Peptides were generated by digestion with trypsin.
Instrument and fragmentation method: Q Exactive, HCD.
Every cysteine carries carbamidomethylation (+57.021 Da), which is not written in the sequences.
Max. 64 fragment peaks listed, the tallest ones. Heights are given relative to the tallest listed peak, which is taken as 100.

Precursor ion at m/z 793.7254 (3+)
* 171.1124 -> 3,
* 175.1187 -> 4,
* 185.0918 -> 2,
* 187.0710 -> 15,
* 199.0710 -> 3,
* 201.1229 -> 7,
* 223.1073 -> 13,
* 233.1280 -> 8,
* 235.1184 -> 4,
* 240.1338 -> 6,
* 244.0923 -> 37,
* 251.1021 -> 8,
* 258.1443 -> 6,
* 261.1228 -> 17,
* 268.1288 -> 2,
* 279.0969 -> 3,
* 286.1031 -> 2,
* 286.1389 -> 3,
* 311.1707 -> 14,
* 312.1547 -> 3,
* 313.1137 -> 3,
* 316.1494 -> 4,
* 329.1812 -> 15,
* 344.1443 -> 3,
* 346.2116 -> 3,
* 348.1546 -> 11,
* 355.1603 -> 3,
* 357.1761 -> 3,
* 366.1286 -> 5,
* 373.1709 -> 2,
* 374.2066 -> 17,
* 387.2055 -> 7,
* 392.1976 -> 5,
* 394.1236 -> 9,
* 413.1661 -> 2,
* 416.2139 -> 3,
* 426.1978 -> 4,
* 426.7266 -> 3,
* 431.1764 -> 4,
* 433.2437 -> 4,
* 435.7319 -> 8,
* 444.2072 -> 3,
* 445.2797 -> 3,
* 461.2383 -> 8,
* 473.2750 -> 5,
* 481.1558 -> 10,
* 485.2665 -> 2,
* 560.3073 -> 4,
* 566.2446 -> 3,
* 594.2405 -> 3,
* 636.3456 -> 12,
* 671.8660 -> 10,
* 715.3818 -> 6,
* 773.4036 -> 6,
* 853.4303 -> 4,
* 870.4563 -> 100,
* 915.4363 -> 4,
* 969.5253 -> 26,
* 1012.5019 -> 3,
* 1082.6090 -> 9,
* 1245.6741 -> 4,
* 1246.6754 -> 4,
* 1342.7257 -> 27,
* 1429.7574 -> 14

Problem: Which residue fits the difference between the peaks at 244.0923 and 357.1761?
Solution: Peak-to-peak difference 113.0838; matches leucine or isoleucine (L/I), residue mass 113.0841.

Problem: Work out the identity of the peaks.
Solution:
m/z 175.1187: y(1)
m/z 636.3456: y(5)
m/z 773.4036: y(6)
m/z 387.2055: y(6)(2+)
m/z 870.4563: y(7)
m/z 435.7319: y(7)(2+)
m/z 969.5253: y(8)
m/z 485.2665: y(8)(2+)
m/z 1082.6090: y(9)
m/z 1245.6741: y(10)
m/z 1342.7257: y(11)
m/z 671.8660: y(11)(2+)
m/z 1429.7574: y(12)
m/z 715.3818: y(12)(2+)
m/z 187.0710: b(2)
m/z 244.0923: b(3)
m/z 357.1761: b(4)
m/z 444.2072: b(5)
m/z 853.4303: y(7)-17
m/z 426.1978: b(5)-18
m/z 329.1812: a(4)
m/z 416.2139: a(5)
m/z 171.1124: internal-GL
m/z 185.0918: internal-SP
m/z 201.1229: internal-LS
m/z 223.1073: internal-SY-28
m/z 233.1280: internal-PY-28
m/z 235.1184: internal-PH
m/z 240.1338: internal-GLS-18
m/z 251.1021: internal-SY
m/z 258.1443: internal-GLS
m/z 261.1228: internal-PY
m/z 279.0969: internal-YD
m/z 286.1389: internal-DGL
m/z 316.1494: internal-DIS
m/z 344.1443: internal-DDI
m/z 348.1546: internal-SPY
m/z 366.1286: internal-SYD
m/z 373.1709: internal-DGLS
m/z 374.2066: internal-PYI
m/z 394.1236: internal-YDD
m/z 431.1764: internal-DDIS
m/z 461.2383: internal-ISPY
m/z 473.2750: internal-PYIV
m/z 481.1558: internal-SYDD
m/z 1246.6754: y(10) M+1

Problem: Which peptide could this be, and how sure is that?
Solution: ADGLSYDDISPYIVPHGYQIR (confidence 99%)

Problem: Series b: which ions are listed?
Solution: b2, b3, b4 and b5.

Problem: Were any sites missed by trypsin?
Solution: No missed cleavages.

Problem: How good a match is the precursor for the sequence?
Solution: The error is 0.0 ppm, given a calculated m/z of 793.7254.